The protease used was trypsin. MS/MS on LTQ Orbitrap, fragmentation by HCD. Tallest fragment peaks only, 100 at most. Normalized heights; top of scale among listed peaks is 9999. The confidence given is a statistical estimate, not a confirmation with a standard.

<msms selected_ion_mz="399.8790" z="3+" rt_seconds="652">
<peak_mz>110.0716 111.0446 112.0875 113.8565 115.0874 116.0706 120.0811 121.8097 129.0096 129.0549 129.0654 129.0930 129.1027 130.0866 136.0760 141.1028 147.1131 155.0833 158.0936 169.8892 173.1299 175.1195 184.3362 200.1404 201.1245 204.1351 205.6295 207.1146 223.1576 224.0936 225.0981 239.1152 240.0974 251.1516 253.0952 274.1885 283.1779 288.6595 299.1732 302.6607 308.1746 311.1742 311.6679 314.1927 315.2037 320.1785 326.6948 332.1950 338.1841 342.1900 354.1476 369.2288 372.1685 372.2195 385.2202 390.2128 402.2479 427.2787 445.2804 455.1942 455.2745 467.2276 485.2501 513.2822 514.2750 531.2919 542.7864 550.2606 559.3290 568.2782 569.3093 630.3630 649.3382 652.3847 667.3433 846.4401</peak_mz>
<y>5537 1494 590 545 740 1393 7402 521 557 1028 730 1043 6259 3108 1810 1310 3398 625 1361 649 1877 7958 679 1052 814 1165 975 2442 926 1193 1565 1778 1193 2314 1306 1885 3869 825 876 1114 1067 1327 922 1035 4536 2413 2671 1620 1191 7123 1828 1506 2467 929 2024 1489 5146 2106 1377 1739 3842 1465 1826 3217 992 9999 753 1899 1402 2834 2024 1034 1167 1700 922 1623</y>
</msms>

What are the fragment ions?
m/z 175.1195: y1
m/z 274.1885: y2
m/z 402.2479: y3
m/z 531.2919: y4
m/z 630.3630: y5
m/z 846.4401: y7
m/z 467.2276: b4
m/z 568.2782: b5
m/z 667.3433: b6
m/z 158.0936: y1-17
m/z 385.2202: y3-17
m/z 513.2822: y4-18
m/z 550.2606: b5-18
m/z 649.3382: b6-18
m/z 455.1942: int(THDT)
m/z 110.0716: imm H
m/z 112.0875: imm R-17

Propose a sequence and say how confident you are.
LTHDTVEQVR
Confidence: near certain
Also possible: none in contention

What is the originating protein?
Molybdenum cofactor sulfurase (MOCOS, Q96EN8), residues 89 to 98.

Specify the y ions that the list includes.
y1, y2, y3, y4, y5 and y7.

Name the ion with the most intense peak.
Peak at m/z 531.2919, assigned y4: the last 4 residues (EQVR), charge 1+.

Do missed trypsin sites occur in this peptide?
None present.